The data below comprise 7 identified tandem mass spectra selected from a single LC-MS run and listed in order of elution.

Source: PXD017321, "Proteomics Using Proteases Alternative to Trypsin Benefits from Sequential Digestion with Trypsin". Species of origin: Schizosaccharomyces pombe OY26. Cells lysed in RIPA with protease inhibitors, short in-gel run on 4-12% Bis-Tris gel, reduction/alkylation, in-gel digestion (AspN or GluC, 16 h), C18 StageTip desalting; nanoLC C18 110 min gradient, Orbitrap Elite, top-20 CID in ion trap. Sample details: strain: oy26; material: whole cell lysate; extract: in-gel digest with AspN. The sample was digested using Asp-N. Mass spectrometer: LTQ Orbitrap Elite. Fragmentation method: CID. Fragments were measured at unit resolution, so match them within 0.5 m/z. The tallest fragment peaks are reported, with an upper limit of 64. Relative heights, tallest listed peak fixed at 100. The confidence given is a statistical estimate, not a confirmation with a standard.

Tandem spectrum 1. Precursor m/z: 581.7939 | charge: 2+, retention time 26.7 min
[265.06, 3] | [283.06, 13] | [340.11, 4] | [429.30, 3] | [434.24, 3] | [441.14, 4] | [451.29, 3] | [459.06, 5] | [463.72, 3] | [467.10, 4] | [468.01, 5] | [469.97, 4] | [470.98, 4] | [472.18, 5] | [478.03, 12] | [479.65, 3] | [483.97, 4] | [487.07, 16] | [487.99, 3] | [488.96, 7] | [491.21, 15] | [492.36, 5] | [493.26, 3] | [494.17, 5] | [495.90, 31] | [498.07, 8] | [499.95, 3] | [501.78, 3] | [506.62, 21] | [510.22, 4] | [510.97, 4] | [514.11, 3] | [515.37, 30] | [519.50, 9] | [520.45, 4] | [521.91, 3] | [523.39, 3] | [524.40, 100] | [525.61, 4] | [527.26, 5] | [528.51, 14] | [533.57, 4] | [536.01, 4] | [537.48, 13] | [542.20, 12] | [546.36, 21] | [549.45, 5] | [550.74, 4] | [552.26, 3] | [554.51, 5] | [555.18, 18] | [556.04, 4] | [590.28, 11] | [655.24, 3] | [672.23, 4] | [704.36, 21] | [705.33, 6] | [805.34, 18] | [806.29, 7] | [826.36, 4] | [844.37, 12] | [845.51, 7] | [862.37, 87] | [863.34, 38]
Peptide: DGKGTNVRGSTA, 99%
PTMs: none; Theoretical neutral mass: 1161.5738 Da; Error: -0.5 ppm
Fragment ions: b3-H2O at 283.06, b4-H2O at 340.11, b5-H2O at 441.14, y5 at 491.21, y5 13C at 492.36, y10^2 at 495.90, y11-H2O^2 at 515.37, y11^2 at 524.40, b11^2 at 537.48, b6-H2O at 555.18, b6-H2O 13C at 556.04, y6 at 590.28, b7-NH3 at 655.24, b7 at 672.23, y7 at 704.36, y7 13C at 705.33, y8 at 805.34, y8 13C at 806.29, y9-H2O at 844.37, y9-H2O 13C at 845.51, y9 at 862.37, y9 13C at 863.34

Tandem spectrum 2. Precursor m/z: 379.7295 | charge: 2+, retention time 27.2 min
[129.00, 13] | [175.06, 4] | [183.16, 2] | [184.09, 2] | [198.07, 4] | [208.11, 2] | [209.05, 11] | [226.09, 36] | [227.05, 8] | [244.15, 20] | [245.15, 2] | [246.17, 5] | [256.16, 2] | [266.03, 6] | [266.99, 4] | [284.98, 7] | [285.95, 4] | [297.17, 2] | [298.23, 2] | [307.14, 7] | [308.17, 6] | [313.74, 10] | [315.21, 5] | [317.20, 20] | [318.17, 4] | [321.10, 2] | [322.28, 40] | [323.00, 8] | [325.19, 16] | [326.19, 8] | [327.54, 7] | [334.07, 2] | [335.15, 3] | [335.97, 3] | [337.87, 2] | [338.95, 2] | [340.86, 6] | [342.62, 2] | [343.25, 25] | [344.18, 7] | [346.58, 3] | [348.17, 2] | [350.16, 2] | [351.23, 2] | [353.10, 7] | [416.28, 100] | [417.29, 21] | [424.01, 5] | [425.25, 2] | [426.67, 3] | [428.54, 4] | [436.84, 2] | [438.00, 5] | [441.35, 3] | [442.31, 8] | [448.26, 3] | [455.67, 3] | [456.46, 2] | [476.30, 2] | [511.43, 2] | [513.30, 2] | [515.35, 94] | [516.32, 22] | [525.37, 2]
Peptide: DKVVAAR, 99%
PTMs: none; Theoretical neutral mass: 757.4446 Da; Error: -0.3 ppm; Species: Schizosaccharomyces pombe
Fragment ions: y1 at 175.06, b2-H2O at 226.09, b2 at 244.15, y2 at 246.17, a3 at 315.21, y3 at 317.20, y6^2 at 322.28, b3-H2O at 325.19, b3 at 343.25, y4 at 416.28, y4 13C at 417.29, b4 at 442.31, b5 at 513.30, y5 at 515.35, y5 13C at 516.32

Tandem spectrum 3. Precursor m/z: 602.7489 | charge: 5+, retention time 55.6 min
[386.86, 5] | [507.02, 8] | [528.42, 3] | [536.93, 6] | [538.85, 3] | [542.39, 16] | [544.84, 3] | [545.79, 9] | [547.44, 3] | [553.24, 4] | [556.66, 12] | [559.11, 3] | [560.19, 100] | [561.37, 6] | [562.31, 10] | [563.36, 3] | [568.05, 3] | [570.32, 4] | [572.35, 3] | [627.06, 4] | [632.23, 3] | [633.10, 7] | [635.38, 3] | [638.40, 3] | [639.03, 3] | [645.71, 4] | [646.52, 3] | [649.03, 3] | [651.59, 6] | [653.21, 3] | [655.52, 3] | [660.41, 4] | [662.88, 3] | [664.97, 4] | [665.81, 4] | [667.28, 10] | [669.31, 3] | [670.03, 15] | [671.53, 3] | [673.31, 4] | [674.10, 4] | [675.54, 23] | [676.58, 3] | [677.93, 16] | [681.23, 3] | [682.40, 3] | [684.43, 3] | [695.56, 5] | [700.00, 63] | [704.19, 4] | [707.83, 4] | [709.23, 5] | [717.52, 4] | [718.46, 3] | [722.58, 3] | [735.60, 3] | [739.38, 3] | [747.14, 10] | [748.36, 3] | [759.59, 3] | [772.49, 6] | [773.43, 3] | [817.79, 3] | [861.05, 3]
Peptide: DVPFKRIPHATIARLQHEKPLSKEKA, 90%
PTMs: none; Theoretical neutral mass: 3008.7036 Da; Error: +1.5 ppm; Species: Schizosaccharomyces pombe
Fragment ions: b9^2 or y14^3 at 545.79, y5 at 562.31, y5 13C at 563.36, y6 at 675.54, y6 13C at 676.58, b19^3 at 747.14, y7 at 772.49, y7 13C at 773.43

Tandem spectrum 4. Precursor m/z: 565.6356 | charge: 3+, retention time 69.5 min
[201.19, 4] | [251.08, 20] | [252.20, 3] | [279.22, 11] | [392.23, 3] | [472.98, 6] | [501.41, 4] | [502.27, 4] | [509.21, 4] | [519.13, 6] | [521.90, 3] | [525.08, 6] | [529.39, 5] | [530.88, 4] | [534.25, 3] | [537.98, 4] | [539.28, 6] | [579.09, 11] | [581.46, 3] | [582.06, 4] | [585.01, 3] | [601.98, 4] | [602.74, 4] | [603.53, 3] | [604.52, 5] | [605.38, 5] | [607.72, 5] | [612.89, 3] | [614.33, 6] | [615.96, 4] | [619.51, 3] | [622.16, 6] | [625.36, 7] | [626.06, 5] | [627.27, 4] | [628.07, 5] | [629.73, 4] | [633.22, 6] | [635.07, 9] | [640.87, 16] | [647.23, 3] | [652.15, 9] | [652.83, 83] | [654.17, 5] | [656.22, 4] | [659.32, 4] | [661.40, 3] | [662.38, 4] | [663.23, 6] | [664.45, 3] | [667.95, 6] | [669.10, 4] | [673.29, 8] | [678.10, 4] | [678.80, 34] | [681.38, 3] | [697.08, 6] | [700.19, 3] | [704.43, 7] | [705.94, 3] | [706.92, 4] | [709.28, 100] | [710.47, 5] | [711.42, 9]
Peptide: DYIFNVSYHKKIPA, 90%
PTMs: none; Theoretical neutral mass: 1693.8828 Da; Error: +1.3 ppm; Species: Schizosaccharomyces pombe
Fragment ions: a2 at 251.08, b2 at 279.22, b3 at 392.23, y10^2 at 579.09, y11^2 at 652.83, y12^2 at 709.28

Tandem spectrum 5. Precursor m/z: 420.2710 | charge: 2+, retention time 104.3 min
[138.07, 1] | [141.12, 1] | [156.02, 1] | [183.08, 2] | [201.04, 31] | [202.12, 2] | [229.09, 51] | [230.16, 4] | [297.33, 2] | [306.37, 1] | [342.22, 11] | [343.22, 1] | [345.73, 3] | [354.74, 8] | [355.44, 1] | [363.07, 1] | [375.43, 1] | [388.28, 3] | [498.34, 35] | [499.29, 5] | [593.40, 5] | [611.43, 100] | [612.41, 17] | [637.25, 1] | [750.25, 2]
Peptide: DLIRIPL, 85%; DLLRPLL, 10%
The fragments do not clearly separate these candidates.
PTMs: none; Theoretical neutral mass: 838.5276 Da; Error: -0.2 ppm; Species: Schizosaccharomyces pombe
Fragment ions (first sequence): a2 at 201.04, b2 or y2 at 229.09, b3 or y3 at 342.22, b6-H2O^2 at 345.73, b6^2 at 354.74, y4 at 498.34, y4 13C at 499.29, y5 at 611.43, y5 13C at 612.41

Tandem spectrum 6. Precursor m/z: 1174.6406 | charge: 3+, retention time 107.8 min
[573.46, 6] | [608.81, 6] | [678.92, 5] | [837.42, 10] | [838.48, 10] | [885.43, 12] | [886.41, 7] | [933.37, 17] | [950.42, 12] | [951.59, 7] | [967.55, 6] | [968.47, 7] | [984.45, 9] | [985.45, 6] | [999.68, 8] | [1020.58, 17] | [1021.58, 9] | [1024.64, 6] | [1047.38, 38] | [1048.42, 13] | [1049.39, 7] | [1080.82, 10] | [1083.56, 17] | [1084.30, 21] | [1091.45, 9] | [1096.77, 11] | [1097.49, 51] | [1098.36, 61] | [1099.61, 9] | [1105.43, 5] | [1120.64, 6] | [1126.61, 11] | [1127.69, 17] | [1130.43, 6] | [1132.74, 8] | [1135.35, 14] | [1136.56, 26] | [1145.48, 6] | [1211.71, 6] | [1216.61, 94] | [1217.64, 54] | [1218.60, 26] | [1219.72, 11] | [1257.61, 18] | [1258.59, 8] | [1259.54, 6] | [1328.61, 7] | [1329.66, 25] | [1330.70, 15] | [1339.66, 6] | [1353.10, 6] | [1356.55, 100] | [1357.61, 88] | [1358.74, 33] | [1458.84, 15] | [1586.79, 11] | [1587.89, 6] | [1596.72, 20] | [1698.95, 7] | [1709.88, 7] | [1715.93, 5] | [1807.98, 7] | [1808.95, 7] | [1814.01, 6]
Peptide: DDNRVLGYNPLVPAALVQQEIPVSETSRKVIT, 90%
PTMs: none; Theoretical neutral mass: 3520.8889 Da; Error: +3.1 ppm; Species: Schizosaccharomyces pombe
Fragment ions: y11^2 at 608.81, b12^2 at 678.92, y8 or b8 at 933.37, b18^2 at 968.47, y18^2 at 999.68, y9 at 1020.58, y9 13C at 1021.58, b9 at 1047.38, b9 13C at 1048.42, y20^2 at 1083.56, b20^2 or b30^3 at 1097.49, y30^3 at 1098.36, y31^3 at 1136.56, y11 at 1216.61, y11 13C at 1217.64, b11 at 1257.61, b11 13C at 1258.59, a12 at 1328.61, y12 at 1329.66, y12 13C at 1330.70, b12-NH3 at 1339.66, b12 at 1356.55, b12 13C at 1357.61, y13 at 1458.84, y14 at 1586.79, y14 13C at 1587.89, b17 at 1807.98, b17 13C at 1808.95, y16 at 1814.01

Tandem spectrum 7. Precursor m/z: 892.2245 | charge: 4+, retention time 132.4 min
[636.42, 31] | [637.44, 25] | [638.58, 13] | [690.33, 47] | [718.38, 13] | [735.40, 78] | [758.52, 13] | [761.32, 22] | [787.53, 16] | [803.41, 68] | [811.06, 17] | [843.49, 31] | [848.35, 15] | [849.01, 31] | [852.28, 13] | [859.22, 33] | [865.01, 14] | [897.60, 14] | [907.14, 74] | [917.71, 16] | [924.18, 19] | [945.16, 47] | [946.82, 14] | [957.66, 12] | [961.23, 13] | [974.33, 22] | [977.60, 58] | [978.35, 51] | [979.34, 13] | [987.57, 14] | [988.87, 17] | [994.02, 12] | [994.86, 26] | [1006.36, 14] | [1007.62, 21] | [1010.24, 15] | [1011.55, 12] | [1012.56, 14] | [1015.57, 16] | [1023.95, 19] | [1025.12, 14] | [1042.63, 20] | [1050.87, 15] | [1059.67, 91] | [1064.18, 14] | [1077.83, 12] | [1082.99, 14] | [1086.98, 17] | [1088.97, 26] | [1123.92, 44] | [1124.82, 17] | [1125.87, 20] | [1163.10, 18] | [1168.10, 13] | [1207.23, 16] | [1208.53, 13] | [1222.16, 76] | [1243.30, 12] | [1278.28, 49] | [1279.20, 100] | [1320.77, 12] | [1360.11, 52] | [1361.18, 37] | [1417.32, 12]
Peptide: DWSNREVEIINSLYLLTAKPVIYLVNMSER, 90%
PTMs: none; Theoretical neutral mass: 3564.8650 Da; Error: +1.1 ppm; Species: Schizosaccharomyces pombe
Fragment ions: y5 at 636.42, y6 at 735.40, y14^2 at 811.06, y7 at 848.35, b23^3 at 907.14, y16^2 at 924.18, b25^3 at 977.60, y8 at 1011.55, b17^2 at 1023.95, b18^2 at 1059.67, b19^2 at 1123.92, y20^2 or b20-H2O^2 at 1163.10, b22^2 at 1278.28, y11 at 1320.77, b23^2 at 1360.11